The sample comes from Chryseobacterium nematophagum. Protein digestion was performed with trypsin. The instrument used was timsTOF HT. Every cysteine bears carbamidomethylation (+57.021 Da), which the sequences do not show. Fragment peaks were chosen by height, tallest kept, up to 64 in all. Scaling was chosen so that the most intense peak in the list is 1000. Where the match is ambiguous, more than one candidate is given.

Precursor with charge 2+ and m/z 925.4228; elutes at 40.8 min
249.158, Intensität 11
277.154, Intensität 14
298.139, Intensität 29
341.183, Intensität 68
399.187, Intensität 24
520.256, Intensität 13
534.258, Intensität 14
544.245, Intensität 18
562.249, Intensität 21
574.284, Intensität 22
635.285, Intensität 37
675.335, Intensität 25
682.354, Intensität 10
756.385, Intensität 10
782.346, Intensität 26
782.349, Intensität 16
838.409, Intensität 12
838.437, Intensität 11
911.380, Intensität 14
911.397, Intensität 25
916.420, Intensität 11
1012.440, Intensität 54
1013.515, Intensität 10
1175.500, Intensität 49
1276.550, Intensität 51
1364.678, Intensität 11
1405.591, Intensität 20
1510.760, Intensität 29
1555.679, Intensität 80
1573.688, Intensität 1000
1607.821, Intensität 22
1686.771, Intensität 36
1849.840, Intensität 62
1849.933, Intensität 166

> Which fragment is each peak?
520.256	y4
635.285	y5
782.349	y6
911.397	y7
1012.440	y8
1175.500	y9
1276.550	y10
1405.591	y11
1573.688	y13
1686.771	y14
277.154	b2
574.284	b5
675.335	b6
838.409	b7
1555.679	b13-NH3
249.158	a2
916.420	p-H2O^2
1849.840	p
298.139	internal PAE
399.187	internal PAET
562.249	internal PAETY

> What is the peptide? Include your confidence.
1) YLPAETYTEFDNQMK	99%

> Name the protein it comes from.
DUF255 domain-containing protein (D1632_07470, A0A3M7L9K7), residues 221 to 235 (not unique: other genes encoding it, 1).